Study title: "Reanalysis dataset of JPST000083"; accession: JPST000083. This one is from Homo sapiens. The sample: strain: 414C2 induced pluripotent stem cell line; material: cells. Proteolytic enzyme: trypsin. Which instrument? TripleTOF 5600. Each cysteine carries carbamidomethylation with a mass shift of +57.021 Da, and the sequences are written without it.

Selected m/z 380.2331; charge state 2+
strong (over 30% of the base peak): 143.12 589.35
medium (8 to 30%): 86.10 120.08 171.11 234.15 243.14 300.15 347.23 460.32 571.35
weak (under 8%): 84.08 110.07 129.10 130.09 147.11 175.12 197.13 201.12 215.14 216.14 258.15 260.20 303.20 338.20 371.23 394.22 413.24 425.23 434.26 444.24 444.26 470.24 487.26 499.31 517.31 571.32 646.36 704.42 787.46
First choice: unidentified
Measured neutral mass: 758.452 Da